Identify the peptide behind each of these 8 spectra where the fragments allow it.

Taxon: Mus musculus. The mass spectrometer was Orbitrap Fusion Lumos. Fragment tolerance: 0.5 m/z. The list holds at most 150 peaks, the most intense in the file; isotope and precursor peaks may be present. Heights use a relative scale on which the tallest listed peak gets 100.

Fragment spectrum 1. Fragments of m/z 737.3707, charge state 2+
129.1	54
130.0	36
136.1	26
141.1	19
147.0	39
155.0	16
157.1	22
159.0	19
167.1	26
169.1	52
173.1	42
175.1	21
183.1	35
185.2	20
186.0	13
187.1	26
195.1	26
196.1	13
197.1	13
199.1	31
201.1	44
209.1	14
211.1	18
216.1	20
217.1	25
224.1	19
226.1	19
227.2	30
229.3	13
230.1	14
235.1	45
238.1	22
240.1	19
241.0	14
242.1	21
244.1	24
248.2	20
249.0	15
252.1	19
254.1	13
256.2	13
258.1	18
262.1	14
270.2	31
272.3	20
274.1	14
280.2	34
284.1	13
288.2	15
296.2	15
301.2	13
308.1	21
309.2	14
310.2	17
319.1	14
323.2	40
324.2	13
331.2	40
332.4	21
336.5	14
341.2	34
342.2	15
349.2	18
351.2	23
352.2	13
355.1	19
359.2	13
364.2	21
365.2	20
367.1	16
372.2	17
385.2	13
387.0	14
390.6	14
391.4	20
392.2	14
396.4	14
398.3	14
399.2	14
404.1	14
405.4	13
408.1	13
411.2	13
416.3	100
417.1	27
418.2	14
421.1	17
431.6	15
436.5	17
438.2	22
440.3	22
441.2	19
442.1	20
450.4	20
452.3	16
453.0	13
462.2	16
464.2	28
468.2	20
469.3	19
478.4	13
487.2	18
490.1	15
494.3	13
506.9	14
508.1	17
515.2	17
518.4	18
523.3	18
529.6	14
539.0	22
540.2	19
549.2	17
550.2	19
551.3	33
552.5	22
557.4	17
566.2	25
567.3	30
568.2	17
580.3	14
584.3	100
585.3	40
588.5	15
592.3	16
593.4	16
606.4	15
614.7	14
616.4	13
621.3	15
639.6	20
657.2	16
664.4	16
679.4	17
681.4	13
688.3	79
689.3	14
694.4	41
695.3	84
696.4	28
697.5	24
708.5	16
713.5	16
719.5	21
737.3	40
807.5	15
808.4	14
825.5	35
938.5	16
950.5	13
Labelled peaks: 416.3 = y4 | 584.3 = y6 | 688.3 = prec-H3PO4²⁺ | 129.1 = y1-H2O | 201.1 = b2 | 173.1 = a2 | 585.3 = y6 13C | 147.0 = y1 | 825.5 = y8 | 183.1 = b2-H2O | 341.2 = b4-H3PO4 | 551.3 = b6-H3PO4 | 417.1 = y4 13C | 244.1 = a3 | 438.2 = b5-H3PO4 | 248.2 = y2 | 421.1 = b4-H2O | 938.5 = y9 | 664.4 = b7-H3PO4 | 621.3 = a6 | 319.1 = y3 | 254.1 = b3-H2O
ID: AEAS[+79.9663]PIIQPAPATK
Est. probability: 0.99
Runners-up: -
Intensity explained: 25%

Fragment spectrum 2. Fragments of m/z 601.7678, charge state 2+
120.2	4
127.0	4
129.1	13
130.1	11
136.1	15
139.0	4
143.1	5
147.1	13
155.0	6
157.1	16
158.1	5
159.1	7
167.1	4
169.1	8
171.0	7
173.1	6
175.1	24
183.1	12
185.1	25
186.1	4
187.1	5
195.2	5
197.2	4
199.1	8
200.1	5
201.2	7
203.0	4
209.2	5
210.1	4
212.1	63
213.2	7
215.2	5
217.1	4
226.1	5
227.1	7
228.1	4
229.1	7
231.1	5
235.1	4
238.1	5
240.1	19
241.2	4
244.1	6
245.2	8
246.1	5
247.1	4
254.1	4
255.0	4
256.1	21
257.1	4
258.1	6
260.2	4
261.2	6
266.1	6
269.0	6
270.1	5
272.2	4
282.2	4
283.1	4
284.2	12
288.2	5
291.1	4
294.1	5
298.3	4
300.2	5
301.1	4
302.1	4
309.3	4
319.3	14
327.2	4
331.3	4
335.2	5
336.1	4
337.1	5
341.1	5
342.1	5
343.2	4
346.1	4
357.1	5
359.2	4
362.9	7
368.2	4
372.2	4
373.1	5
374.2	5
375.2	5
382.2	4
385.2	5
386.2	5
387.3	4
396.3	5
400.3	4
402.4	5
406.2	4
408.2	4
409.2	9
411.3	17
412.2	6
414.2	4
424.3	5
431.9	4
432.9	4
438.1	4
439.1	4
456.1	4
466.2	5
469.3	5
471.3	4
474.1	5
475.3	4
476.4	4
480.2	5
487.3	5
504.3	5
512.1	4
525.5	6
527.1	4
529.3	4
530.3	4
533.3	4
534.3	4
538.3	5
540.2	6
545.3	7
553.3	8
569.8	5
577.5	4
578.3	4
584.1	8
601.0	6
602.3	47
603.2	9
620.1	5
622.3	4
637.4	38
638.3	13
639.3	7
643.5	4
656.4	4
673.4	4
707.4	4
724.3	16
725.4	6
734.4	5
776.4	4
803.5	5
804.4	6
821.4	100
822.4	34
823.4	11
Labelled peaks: 821.4 = y7 | 637.4 = y5 | 822.4 = y7 13C | 175.1 = y1 | 411.3 = y7²⁺ | 724.3 = y6 | 157.1 = y1-H2O | 319.3 = y5²⁺ | 638.3 = y5 13C | 284.2 = b3-H3PO4 | 409.2 = y3 | 245.2 = y2-NH3 | 171.0 = b2-H3PO4 | 725.4 = y6 13C | 540.2 = y4 | 269.0 = b2 | 382.2 = b3
ID: TS[+79.9663]LPSPMFSR
Est. probability: 0.65
Runners-up: T[+79.9663]SLPSPMFSR (confidence 0.30)
These differ only in where the modification sits.

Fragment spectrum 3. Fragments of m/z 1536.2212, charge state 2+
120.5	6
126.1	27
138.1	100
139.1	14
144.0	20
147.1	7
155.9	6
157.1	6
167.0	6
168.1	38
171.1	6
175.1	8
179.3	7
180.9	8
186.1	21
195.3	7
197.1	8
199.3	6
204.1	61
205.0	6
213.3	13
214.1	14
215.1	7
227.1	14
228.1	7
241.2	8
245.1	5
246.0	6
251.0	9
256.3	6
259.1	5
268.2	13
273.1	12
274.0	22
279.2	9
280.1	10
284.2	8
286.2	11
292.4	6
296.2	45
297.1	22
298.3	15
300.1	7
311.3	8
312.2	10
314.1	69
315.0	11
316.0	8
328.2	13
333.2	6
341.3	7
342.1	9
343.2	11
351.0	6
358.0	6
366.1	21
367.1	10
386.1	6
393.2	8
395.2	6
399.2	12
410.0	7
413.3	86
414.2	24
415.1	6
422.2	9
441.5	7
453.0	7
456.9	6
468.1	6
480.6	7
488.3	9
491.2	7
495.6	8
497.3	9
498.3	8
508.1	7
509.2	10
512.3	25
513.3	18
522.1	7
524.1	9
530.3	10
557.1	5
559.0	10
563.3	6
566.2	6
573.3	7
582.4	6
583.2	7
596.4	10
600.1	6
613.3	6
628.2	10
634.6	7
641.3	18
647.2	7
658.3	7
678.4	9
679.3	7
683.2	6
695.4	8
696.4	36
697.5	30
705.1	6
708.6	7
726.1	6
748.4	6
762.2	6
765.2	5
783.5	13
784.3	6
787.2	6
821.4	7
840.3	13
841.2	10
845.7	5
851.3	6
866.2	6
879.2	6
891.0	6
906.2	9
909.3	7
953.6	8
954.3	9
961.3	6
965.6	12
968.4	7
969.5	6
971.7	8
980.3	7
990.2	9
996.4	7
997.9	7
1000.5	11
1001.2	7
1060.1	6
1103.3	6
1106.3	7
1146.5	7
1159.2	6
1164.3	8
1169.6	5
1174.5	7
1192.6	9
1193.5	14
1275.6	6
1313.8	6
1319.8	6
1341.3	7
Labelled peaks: no assignments
ID: not identified

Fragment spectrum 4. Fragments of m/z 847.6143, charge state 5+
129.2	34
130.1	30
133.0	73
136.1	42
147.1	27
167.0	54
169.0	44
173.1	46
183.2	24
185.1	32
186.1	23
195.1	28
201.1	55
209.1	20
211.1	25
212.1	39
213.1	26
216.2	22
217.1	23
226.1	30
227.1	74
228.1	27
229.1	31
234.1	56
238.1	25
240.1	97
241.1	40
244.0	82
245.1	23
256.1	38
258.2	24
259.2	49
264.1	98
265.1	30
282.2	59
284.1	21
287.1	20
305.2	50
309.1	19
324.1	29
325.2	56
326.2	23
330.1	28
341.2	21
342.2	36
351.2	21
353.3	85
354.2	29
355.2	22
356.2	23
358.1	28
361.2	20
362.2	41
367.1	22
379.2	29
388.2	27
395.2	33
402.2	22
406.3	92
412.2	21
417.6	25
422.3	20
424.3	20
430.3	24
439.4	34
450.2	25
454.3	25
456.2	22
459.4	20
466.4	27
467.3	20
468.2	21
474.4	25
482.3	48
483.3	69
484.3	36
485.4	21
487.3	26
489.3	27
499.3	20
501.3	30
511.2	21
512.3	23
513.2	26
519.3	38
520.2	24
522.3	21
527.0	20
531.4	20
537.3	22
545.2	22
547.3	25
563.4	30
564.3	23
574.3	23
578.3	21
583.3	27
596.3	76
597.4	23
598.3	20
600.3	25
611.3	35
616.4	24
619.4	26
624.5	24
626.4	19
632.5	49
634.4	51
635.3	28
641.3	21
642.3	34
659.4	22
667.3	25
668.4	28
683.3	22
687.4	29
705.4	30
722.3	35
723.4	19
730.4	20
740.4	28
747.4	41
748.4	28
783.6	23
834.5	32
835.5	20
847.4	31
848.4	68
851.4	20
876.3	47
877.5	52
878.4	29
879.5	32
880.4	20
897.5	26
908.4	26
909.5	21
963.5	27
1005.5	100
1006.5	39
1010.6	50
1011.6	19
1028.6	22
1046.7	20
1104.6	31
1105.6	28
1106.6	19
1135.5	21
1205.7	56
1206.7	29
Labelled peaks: no assignments
ID: no peptide assigned

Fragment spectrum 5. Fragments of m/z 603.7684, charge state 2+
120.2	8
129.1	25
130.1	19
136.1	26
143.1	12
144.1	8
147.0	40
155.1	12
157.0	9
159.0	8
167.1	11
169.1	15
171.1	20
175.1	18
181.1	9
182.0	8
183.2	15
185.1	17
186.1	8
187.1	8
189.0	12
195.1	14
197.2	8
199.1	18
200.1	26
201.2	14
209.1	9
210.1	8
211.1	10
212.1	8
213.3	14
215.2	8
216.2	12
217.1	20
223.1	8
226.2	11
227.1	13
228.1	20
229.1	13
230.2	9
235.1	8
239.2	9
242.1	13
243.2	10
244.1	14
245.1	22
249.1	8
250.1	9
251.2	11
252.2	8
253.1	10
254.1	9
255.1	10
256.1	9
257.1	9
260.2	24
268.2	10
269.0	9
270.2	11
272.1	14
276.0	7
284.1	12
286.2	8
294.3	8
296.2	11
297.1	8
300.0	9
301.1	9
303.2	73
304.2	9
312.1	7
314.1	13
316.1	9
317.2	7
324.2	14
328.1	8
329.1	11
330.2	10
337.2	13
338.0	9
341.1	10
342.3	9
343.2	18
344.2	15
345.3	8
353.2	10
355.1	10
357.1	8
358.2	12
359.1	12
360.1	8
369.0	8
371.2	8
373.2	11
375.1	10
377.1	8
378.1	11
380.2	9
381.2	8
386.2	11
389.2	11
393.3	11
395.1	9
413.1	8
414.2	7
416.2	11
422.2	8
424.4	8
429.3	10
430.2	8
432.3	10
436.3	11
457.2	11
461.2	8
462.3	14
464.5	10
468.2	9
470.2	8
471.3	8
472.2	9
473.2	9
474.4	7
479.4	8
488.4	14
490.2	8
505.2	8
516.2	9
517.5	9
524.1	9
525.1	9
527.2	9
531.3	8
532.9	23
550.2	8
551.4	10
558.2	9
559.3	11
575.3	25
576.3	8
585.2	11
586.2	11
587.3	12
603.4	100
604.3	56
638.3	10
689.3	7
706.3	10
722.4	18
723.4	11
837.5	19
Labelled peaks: no assignments
ID: no peptide assigned

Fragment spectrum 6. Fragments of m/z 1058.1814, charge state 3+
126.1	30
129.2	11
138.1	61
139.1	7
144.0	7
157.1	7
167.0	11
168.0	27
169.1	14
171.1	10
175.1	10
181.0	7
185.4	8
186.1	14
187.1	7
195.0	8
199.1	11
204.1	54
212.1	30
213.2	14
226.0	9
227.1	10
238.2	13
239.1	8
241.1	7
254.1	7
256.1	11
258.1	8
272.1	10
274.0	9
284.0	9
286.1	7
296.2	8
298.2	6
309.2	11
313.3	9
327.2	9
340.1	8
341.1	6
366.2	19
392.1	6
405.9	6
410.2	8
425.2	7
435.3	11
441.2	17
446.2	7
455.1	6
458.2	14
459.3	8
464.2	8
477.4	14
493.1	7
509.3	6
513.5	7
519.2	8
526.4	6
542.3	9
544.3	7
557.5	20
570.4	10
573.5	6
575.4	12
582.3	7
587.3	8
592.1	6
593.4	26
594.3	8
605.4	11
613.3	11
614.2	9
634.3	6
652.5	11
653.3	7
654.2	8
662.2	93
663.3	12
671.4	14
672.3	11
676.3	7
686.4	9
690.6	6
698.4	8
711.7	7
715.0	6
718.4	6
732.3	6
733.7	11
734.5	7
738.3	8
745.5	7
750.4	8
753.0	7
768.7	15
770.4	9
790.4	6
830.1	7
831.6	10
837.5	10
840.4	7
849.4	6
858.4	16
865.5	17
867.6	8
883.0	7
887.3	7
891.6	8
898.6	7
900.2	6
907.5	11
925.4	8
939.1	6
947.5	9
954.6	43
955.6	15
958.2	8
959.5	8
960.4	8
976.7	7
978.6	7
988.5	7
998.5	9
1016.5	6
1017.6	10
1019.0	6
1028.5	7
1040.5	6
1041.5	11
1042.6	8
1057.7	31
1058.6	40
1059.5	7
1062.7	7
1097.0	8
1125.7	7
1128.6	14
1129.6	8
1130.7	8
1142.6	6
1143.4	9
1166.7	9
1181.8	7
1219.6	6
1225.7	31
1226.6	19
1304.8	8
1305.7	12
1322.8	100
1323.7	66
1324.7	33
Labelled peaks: no assignments
ID: unassigned

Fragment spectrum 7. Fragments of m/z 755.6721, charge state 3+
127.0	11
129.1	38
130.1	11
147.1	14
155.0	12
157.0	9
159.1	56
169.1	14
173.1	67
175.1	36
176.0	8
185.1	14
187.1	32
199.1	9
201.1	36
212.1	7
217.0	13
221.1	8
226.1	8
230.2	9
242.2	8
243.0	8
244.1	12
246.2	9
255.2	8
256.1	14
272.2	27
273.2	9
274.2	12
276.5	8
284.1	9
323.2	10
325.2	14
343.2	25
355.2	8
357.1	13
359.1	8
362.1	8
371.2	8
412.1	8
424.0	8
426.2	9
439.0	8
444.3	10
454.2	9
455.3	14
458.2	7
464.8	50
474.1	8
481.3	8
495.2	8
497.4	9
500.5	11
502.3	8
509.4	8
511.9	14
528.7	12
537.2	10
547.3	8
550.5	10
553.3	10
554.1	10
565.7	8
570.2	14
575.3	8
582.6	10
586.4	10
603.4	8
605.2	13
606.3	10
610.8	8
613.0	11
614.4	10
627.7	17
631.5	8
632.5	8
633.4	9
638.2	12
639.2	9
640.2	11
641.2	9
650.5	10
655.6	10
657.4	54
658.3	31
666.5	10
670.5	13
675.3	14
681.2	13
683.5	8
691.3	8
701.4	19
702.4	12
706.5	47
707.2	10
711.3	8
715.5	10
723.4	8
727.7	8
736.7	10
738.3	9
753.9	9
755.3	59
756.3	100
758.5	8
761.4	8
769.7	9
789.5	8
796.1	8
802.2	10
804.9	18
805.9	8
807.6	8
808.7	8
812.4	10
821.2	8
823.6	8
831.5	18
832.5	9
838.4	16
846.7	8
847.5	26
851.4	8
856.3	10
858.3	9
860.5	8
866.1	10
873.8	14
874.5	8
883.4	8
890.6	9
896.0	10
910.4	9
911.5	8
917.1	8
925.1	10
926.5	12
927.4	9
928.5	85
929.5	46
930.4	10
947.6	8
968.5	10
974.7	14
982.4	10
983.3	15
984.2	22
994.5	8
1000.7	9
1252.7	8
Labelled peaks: 928.5 = y10 | 159.1 = a2 | 657.4 = b6 | 464.8 = y10²⁺ | 929.5 = y10 13C | 175.1 = y1 | 187.1 = b2 | 670.5 = y14²⁺ | 605.2 = y7 or b12²⁺ | 274.2 = b3 | 246.2 = y2 or a3 | 1252.7 = y13
ID: SVSESS[+79.9663]PGDSPVKPPEGSSGAAR
Est. probability: 0.55
Runners-up: SVSES[+79.9663]SPGDSPVKPPEGSSGAAR (confidence 0.30); SVS[+79.9663]ESSPGDSPVKPPEGSSGAAR (confidence 0.05)
These differ only in where the modification sits.

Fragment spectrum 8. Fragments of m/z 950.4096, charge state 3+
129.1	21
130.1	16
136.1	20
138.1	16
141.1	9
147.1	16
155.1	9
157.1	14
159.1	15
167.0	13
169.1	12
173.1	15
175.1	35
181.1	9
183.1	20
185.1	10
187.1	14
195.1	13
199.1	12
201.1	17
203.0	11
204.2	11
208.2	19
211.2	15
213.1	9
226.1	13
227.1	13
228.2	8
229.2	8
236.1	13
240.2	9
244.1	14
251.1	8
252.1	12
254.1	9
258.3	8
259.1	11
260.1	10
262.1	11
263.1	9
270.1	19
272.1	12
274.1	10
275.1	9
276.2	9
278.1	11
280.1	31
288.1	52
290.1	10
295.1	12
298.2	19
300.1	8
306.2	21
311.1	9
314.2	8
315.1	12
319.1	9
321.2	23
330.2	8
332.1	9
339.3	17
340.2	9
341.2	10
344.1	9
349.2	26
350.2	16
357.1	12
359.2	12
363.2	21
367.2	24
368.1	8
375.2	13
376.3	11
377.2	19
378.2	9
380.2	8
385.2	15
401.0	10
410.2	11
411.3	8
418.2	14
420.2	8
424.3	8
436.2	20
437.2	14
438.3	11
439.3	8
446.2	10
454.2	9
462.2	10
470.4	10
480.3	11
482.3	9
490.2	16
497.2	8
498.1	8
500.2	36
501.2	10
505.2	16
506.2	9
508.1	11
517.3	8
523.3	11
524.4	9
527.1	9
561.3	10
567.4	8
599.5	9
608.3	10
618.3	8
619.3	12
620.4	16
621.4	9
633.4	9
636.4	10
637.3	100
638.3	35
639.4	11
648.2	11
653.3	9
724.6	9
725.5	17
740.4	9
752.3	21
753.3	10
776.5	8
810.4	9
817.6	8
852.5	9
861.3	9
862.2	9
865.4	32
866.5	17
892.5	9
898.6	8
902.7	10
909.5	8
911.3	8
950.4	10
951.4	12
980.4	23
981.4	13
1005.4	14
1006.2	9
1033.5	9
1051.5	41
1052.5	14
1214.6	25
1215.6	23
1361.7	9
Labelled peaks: 637.3 = y5 | 288.1 = b3-H2O | 1051.5 = y9 | 500.2 = y4 | 638.3 = y5 13C | 175.1 = y1 or b2 | 865.4 = y7 | 1214.6 = y10 | 980.4 = y8 | 1215.6 = y10 13C | 752.3 = y6 | 306.2 = b3 | 363.2 = y3 | 136.1 = immonium Y | 377.2 = b4 | 866.5 = y7 13C | 147.1 = a2 | 1052.5 = y9 13C | 157.1 = b2-H2O or y1-H2O | 244.1 = y2-H2O | 981.4 = y8 13C | 359.2 = b4-H2O | 619.3 = y5-H2O | 648.2 = b7 | 262.1 = y2 | 753.3 = y6 13C | 446.2 = b5-H2O | 501.2 = y4 13C | 482.3 = y4-H2O | 1361.7 = y11 | 1033.5 = y9-H2O
ID: SSMASSPISS[+79.9663]ISADSFYADIDHHTSR
Est. probability: 0.40
Runners-up: SSMASSPIS[+79.9663]SISADSFYADIDHHTSR (confidence 0.30); SSMASS[+79.9663]PISSISADSFYADIDHHTSR (confidence 0.15)
These differ only in where the modification sits.